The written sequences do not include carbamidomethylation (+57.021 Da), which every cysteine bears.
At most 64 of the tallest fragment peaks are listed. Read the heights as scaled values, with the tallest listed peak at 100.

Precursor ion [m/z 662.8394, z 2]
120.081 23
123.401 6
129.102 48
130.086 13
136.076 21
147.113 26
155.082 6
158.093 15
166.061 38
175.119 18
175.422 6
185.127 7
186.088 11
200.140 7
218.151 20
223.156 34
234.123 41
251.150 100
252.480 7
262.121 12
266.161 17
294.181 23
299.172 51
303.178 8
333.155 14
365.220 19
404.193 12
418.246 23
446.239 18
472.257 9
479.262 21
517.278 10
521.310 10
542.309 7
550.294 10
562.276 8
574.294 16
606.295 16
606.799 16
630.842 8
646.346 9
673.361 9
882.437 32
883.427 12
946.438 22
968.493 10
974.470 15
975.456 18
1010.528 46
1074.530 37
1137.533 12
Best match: LHKYM[Oxidation]DNIFK 99%
PTMs: oxidation on M5 | Molecular formula: C61H93N15O16S | Monoisotopic mass: 1323.6645 Da | Share of listed intensity explained: 48% | Bond coverage: 7 of 9 | Neutral mass: 1323.664 Da
Fragment matches: 120.08 is imm. F; 129.10 is y1-H2O; 130.09 is y1-NH3; 136.08 is imm. Y; 147.11 is y1; 223.16 is a2; 251.15 is b2; 294.18 is y2; 521.31 is y4; 542.31 is b4; 606.30 is y9++; 606.80 is y9++ M+1; 630.84 is parent-CH4SO++; 882.44 is y7-CH4SO; 946.44 is y7; 1010.53 is y8-CH4SO; 1074.53 is y8

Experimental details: The digesting enzyme was trypsin. Acquisition was done on Q Exactive HF.